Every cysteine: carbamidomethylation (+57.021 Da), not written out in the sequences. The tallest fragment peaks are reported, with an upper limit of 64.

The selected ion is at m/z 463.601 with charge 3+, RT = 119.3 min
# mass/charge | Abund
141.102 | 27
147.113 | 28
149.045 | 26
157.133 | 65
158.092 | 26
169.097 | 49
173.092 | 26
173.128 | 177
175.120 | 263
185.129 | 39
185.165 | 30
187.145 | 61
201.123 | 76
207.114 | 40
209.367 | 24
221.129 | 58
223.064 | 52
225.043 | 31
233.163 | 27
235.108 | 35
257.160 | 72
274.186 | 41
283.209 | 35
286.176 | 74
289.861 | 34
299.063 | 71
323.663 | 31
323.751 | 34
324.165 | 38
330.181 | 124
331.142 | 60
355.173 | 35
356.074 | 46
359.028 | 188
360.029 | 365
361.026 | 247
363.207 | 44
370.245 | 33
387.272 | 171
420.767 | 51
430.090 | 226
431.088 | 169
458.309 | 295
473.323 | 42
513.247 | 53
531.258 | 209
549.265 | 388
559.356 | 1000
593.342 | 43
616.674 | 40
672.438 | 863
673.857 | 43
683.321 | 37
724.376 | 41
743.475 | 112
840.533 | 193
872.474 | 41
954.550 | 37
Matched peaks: {"y5": 559.36, "y6": 672.44, "b5": 549.27, "y4": 458.31, "y1": 175.12, "b5-H2O": 531.26, "y8": 840.53, "a2": 173.13, "y3": 387.27, "b3-H2O": 330.18, "y7": 743.48, "b2": 201.12, "internal AIT": 286.18, "y2-NH3": 257.16, "internal AI-CO": 157.13, "y8^2": 420.77, "internal PA": 169.10, "y2": 274.19, "internal FS-CO": 207.11, "internal AI": 185.13, "internal FS": 235.11, "y3-NH3": 370.25, "internal PA-CO": 141.10, "internal TA": 173.09, "y1-NH3": 158.09}
Suggested sequence: VTFSNPAITALVR, 99%
Mods: none | Calculated mass: 1387.7823 Da | Share of listed intensity explained: 66% | Source protein: Nitrogen fixation protein NifA (B9G79_17515, A0A1Z3NCQ1) | Position in protein: 45-57 | Organism: Bdellovibrio bacteriovorus | Measured neutral mass: 1387.781 Da

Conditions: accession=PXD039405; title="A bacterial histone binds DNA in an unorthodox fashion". The sample: organism: Bdellovibrio bacteriovorus; material: cells; extract: whole cell extract; method: Q Exactive, HCD, 120 min gradient. The digesting enzyme was trypsin. Fragmentation: HCD.